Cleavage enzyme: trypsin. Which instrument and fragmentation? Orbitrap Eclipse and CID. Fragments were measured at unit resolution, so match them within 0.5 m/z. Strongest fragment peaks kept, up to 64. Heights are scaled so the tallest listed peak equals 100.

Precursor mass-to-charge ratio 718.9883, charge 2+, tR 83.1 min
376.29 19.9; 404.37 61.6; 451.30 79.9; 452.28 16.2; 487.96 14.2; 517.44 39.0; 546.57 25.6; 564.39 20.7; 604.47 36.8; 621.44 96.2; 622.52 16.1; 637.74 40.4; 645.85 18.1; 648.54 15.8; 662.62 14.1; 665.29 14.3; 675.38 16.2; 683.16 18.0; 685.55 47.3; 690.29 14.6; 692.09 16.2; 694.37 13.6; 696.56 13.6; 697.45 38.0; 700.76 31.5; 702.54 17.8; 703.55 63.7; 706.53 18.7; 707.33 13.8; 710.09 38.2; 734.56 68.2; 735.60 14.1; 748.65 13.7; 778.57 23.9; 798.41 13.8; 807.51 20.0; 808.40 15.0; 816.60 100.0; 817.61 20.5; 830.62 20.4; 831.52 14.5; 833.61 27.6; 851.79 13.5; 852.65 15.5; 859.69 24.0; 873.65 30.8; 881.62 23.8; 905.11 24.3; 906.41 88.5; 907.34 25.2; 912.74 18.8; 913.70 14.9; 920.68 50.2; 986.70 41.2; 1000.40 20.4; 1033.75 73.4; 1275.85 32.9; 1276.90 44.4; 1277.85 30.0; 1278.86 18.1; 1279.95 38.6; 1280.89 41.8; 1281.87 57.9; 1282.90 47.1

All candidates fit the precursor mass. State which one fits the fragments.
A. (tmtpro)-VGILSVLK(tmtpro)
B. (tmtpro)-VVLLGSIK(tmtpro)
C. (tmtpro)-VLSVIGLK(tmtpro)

(tmtpro)-VLSVIGLK(tmtpro), candidate C.

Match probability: 99%
Ion assignments:
816.60 b5
621.44 y3
451.30 y1
1033.75 y7
734.56 y4
703.55 b4
404.37 b1
920.68 y6
685.55 b4-H2O
986.70 b7
517.44 b2
710.09 precursor-H2O²⁺
604.47 b3
873.65 b6
833.61 y5
564.39 y2
817.61 b5 iso1
376.29 a1
452.28 y1 iso1
622.52 y3 iso1
735.60 y4 iso1